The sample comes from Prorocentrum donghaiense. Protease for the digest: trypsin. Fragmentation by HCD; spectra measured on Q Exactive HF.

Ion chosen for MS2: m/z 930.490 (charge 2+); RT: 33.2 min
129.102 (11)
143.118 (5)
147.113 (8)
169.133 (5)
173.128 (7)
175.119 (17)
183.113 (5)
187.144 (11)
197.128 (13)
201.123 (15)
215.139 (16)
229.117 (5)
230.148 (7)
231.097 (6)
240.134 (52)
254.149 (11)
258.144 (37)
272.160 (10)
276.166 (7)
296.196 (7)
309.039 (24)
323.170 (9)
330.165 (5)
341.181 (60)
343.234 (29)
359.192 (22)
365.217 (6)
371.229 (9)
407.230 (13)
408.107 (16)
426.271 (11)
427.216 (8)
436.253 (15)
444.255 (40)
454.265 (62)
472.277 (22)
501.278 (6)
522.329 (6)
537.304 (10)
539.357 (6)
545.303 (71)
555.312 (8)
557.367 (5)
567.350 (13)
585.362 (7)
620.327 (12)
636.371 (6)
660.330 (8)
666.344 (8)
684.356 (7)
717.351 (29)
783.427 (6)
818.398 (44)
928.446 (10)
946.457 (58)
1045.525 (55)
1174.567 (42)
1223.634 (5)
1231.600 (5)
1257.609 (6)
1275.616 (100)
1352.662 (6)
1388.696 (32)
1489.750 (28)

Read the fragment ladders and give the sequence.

Precursor at m/z 930.490 and 2+, hence neutral mass 1858.965 Da.

y series, C-terminal end first, starting from the mass of water plus a proton (19.018):
y1 175.119: +156.101 = R
y2 276.166: +101.047 = T
y4 444.255: +168.089 = perhaps A + P (order unknown)
y5 545.303: +101.048 = T
y6 660.330: +115.027 = D
y7 717.351: +57.021 = G
y8 818.398: +101.047 = T
y9 946.457: +128.059 = Q
y10 1045.525: +99.068 = V
y11 1174.567: +129.042 = E
y12 1275.616: +101.049 = T
y13 1388.696: +113.080 = L/I
y14 1489.750: +101.054 = T
How far from the last y ion to MH+? 370.22 = a gap (residues unknown)

Reading from the N-terminal end, the b series starts at a proton (1.007):
b2 201.123: +200.116 = perhaps L/I + S, or T + V (order unknown)
b3 258.144: +57.021 = G
b4 371.229: +113.085 = L/I
b5 472.277: +101.048 = T
b6 585.362: +113.085 = L/I

Result: {200.116}GLTLTEVQTGDT{168.089}TR, incomplete where a mass is shown. Read L as L or I.

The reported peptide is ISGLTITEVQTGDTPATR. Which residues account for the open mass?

IS weighs 200.116, for the gap of 200.116.
PA weighs 168.090, for the gap of 168.089.
Its calculated mass is 1858.964 Da, and the precursor gives 1858.965.

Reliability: 0.99
Fragment ions: a2 at 173.13, y1 at 175.12, b2-H2O at 183.11, int(LT-CO) at 187.14, int(LT-H2O) at 197.13, b2 at 201.12, int(LT) at 215.14, int(EV) at 229.12, a3 at 230.15, int(TE) at 231.10, b3-H2O at 240.13, int(GLT-H2O) at 254.15, b3 at 258.14, int(GLT) at 272.16, y2 at 276.17, int(TEV) at 330.17, a4 at 343.23, int(SGLT) at 359.19, b4 at 371.23, y4 at 444.26, b5-H2O at 454.27, b5 at 472.28, y5 at 545.30, a6 at 557.37, b6-H2O at 567.35, b6 at 585.36, y6 at 660.33, y7 at 717.35, y8 at 818.40, y9-H2O at 928.45, y9 at 946.46, y10 at 1045.53, y11 at 1174.57, y12-H2O at 1257.61, y12 at 1275.62, y13 at 1388.70, y14 at 1489.75